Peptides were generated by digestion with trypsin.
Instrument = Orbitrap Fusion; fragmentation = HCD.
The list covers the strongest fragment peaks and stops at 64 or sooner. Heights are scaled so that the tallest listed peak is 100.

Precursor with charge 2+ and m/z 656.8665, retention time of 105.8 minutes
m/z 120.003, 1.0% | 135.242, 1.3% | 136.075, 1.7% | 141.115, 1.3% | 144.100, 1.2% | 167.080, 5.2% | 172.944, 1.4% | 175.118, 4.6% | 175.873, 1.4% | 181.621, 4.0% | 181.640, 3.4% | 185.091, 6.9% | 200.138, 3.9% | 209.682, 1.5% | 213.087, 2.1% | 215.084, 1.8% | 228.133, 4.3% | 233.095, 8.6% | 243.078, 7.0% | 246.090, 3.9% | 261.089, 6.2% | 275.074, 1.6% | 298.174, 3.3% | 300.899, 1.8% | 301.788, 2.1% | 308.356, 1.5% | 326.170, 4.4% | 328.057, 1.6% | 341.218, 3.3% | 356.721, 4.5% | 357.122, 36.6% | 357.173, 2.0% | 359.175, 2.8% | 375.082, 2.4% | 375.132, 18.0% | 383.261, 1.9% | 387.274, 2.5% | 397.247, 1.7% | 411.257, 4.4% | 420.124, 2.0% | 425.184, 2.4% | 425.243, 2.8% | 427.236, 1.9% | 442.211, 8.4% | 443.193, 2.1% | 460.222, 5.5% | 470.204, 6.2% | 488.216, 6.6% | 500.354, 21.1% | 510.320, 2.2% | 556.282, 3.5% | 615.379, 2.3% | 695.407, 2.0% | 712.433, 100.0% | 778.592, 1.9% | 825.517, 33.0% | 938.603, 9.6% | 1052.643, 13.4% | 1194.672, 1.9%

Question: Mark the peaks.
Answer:
- 175.118: y1
- 185.091: internal-PD-CO
- 200.138: internal-NL-CO
- 213.087: internal-PD
- 228.133: internal-NL
- 233.095: a2
- 243.078: b2-H2O
- 246.090: internal-MN
- 261.089: b2
- 326.170: internal-LPD
- 341.218: internal-NLL
- 356.721: y6++
- 357.122: b3-H2O
- 359.175: internal-MNL
- 375.132: b3
- 387.274: y3
- 460.222: a4
- 470.204: b4-H2O
- 488.216: b4
- 500.354: y4
- 615.379: y5
- 695.407: y6-NH3
- 712.433: y6
- 825.517: y7
- 938.603: y8
- 1052.643: y9

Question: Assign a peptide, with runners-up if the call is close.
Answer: EMNLLPDIVIR
P(correct): 0.99
Alternatives: -

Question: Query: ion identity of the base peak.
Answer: m/z 712.433: y6, the last 6 residues (PDIVIR), charge 1+.

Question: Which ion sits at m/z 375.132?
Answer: At m/z 375.132: b3, corresponding to the first 3 residues (EMN), charge 1+.

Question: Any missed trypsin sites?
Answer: There are none.

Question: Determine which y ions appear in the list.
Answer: y1, y3, y4, y5, y6, y7, y8 and y9.